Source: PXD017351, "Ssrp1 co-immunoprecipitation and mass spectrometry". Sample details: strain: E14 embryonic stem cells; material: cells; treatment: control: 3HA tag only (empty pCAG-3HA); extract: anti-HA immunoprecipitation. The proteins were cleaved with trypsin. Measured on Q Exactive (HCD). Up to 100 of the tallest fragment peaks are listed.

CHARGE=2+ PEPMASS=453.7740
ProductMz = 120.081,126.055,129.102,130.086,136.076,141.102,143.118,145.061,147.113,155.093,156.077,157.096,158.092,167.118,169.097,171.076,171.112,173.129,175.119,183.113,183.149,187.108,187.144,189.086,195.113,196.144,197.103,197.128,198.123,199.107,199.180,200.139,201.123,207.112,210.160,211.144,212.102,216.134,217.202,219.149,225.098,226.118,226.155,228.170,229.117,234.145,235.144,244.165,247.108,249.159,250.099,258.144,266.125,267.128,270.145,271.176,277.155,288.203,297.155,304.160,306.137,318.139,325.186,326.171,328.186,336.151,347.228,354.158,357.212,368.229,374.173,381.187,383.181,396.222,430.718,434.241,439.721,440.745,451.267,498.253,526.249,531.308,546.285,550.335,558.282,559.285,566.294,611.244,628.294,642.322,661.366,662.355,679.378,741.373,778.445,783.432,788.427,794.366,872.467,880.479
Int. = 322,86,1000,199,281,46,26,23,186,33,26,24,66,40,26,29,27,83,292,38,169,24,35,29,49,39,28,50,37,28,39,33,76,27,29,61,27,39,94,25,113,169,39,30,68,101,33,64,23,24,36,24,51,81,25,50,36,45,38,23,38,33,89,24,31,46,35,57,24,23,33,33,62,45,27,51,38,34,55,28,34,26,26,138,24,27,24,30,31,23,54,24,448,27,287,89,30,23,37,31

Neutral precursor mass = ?
(m/z − 1.00728) × 2 = 905.533 Da.

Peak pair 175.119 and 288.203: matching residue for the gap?
The gap comes to 113.084. The residue that fits is leucine or isoleucine (L/I), residue mass 113.084.

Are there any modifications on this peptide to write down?
No.

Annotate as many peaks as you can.
175.119 (y1 +R) | 288.203 (y2 +L) | 451.267 (y3 +Y) | 550.335 (y4 +V) | 679.378 (y5 +E) | 778.445 (y6 +V) | 228.170 (b2 +KV) | 357.212 (b3 +E) | 158.092 (y1-NH3) | 271.176 (y2-NH3) | 434.241 (y3-NH3) | 661.366 (y5-H2O) | 662.355 (y5-NH3) | 210.160 (b2-H2O) | 211.144 (b2-NH3) | 328.186 (VEV internal) | 136.076 (Y immonium)

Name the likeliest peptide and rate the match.
1) KVEVYLR (0.99)

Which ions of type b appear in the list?
b2 and b3.

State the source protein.
Developmental pluripotency-associated protein 2 (Dppa2, Q9CWH0), residues 108 to 114.

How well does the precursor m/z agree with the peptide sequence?
Error 0.0 ppm vs. calculated m/z 453.7740.